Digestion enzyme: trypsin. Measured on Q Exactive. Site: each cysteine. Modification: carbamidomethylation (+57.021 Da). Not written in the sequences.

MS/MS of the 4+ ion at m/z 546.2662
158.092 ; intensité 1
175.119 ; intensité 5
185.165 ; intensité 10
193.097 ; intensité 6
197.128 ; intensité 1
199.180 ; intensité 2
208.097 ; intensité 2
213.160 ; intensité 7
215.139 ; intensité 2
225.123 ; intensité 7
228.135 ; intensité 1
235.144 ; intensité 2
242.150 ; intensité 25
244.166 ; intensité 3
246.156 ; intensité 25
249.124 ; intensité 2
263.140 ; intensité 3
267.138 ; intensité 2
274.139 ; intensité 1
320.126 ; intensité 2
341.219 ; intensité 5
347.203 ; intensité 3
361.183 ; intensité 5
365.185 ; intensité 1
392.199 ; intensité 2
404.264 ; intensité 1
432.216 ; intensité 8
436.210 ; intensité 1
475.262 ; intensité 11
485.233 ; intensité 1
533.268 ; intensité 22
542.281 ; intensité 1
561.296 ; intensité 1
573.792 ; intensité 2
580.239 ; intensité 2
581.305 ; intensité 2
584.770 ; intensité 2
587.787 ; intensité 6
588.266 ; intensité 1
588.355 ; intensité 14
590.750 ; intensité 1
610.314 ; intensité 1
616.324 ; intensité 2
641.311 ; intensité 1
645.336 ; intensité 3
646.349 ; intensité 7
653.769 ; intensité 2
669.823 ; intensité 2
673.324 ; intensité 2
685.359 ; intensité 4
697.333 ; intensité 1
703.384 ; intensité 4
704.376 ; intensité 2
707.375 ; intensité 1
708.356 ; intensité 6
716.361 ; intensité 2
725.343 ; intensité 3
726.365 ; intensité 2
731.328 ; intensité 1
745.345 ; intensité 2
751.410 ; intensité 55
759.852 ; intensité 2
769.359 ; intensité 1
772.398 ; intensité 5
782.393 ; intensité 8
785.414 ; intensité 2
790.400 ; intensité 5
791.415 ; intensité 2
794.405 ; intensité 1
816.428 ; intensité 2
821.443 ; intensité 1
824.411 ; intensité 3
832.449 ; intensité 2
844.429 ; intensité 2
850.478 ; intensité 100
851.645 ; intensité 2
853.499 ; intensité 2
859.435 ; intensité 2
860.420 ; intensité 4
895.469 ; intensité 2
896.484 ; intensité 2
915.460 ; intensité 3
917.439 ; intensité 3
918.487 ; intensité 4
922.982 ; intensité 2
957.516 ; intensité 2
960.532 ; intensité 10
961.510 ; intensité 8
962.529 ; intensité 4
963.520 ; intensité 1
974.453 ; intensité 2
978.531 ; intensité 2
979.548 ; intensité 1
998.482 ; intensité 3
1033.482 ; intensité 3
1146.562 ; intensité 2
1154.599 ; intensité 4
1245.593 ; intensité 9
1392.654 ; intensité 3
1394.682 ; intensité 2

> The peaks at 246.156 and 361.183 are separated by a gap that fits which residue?
Gap of 115.027 observed, consistent with residue mass 115.027 for aspartate (D).

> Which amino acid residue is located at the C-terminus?
Arginine (R)

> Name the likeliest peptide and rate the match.
IVEIDHHIGCAM(ox)SGLTADAR
Estimated confidence: near certain, 99%

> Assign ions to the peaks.
| m/z | ion |
|---|---|
| 158.092 | y1-NH3 |
| 175.119 | y1 |
| 185.165 | a2 |
| 208.097 | y4-NH3++ |
| 213.160 | b2 |
| 246.156 | y2 |
| 267.138 | y5++ |
| 361.183 | y3 |
| 392.199 | b10+++ |
| 432.216 | y4 |
| 533.268 | y5 |
| 587.787 | b10++ |
| 646.349 | y6 |
| 669.823 | y13++ |
| 685.359 | y7-H2O |
| 703.384 | y7 |
| 707.375 | b6 |
| 731.328 | b13-H2O++ |
| 759.852 | b14-H2O++ |
| 772.398 | y8-H2O |
| 790.400 | y8 |
| 844.429 | b7 |
| 957.516 | b8 |
| 1245.593 | b11 |
| 1392.654 | b12 |
Likely interfering peptide: LQVYIQTAR (2+, m/z 546.31): b2 242.150, b3 341.219, y3 347.203, y4 475.262, y6 751.410, y7 850.478, y8 978.531